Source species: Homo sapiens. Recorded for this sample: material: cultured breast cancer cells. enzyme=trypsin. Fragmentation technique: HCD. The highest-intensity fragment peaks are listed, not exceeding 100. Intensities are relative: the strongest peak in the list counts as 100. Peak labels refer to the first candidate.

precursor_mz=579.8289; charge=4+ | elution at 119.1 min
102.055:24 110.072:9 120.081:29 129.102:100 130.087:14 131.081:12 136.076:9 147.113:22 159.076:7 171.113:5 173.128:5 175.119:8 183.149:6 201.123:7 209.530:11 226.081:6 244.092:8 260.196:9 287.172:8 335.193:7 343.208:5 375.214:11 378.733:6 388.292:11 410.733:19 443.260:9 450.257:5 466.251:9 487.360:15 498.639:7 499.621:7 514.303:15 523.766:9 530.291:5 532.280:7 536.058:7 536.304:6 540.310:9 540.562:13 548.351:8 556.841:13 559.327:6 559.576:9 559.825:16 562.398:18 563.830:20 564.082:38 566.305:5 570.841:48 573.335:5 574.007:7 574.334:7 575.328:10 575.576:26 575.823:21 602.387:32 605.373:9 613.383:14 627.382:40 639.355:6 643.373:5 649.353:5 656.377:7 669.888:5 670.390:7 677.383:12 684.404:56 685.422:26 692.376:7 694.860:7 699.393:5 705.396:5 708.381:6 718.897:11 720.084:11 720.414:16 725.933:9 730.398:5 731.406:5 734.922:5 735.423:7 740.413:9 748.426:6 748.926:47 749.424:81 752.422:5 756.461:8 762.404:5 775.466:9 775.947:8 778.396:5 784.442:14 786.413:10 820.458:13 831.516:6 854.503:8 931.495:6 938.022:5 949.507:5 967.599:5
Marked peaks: y_1 147.113; y_2 260.196; y_3 388.292; y_4 487.360; y_5 602.387; y_6 749.424; y_6(2+) 375.214; y_7 820.458; y_7(2+) 410.733; y_8 949.507; y_9(2+) 532.280; y_18(3+) 677.383; y_19(3+) 720.084; y_19(4+) 540.310; b_2 159.076; b_3 287.172; b_5 443.260; b_6 530.291; b_7 643.373; b_8 756.461; b_8(2+) 378.733; b_10(2+) 514.303; b_11(2+) 570.841; b_12(2+) 627.382; b_13(2+) 684.404; b_14(2+) 748.926; b_14(3+) 499.621; b_15(2+) 784.442; y_1-H2O 129.102; y_1-NH3 130.087; y_6-CH4SO 685.422; y_6-H2O 731.406; y_8-H2O 931.495; y_8-H2O(2+) 466.251; y_9-NH3(2+) 523.766; b_14-NH3(2+) 740.413; a_2 131.081; parent-CH4SO(4+) 563.830; parent-H2O(4+) 575.328; parent-NH3(4+) 575.576; int SI-CO 173.128; int SI 201.123; int NE-H2O 226.081; int NE 244.092; immonium E 102.055; y_19(4+) isotope 540.562; parent-CH4SO(4+) isotope 564.082; parent-NH3(4+) isotope 575.823; y_19(3+) isotope 720.414
Leading candidate: SAKGVSILRDLINEAM[Oxidation]DVKLK
Estimated confidence: confident
Not ruled out: none close
PTMs: oxidation on M16
Molecular formula: C100H178N28O32S
Cleavages seen: 17 of 20
Neutral mass: 2315.286 Da
Stretches of unproven order: S1-A2, G4-V5, R9-D10